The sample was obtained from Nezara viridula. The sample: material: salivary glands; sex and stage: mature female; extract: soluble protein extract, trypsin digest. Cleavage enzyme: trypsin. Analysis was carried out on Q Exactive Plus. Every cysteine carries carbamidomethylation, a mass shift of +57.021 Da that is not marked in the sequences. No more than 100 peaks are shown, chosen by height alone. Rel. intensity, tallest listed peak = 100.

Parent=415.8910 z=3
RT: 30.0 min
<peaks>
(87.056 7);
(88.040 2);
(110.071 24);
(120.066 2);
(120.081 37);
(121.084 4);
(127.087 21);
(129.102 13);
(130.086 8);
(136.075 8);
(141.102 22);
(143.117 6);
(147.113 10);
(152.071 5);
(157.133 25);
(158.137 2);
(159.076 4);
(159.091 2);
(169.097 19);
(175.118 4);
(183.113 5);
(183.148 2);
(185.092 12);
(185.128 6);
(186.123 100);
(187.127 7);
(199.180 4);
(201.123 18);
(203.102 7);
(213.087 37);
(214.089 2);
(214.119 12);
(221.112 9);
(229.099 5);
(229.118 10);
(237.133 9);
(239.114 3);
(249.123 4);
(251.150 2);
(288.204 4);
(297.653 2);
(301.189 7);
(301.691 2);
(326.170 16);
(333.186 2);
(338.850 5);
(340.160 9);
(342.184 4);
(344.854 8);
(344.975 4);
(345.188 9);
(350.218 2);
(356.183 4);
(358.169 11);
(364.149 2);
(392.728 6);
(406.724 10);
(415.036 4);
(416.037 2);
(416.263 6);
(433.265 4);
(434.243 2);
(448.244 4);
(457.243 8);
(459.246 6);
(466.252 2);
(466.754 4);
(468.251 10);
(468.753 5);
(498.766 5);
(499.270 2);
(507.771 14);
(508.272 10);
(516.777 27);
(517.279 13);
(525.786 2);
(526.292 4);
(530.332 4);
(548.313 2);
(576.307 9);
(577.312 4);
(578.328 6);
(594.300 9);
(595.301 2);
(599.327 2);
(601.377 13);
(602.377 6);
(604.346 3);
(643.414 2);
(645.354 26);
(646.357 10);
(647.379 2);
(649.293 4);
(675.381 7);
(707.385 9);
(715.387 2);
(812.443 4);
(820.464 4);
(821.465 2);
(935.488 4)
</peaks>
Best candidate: NVPDILHVHTT
Confidence: 99%
Theoretical neutral mass: 1244.6513 Da | Cleavages seen: 9 of 10 | Protein match: alpha-glucosidase (NEZAVI_LOCUS11507, A0A9P0MRX4) | Residues: 519-529 | Species: Nezara viridula
Annotation: 120.066 = y1; 221.112 = y2; 358.169 = y3; 457.243 = y4; 594.300 = y5; 297.653 = y5^2; 707.385 = y6; 820.464 = y7; 935.488 = y8; 468.251 = y8^2; 516.777 = y9^2; 344.854 = y9^3; 214.119 = b2; 203.102 = y2-H2O; 340.160 = y3-H2O; 345.188 = y6-H2O^2; 459.246 = y8-H2O^2; 507.771 = y9-H2O^2; 87.056 = a1; 186.123 = a2; 326.170 = int PDI; 350.218 = int LHV; 675.381 = int PDILHV; 88.040 = imm. D; 110.071 = imm. H; 187.127 = a2 13C; 468.753 = y8^2 13C; 508.272 = y9-H2O^2 13C; 517.279 = y9^2 13C; 595.301 = y5 13C; 821.465 = y7 13C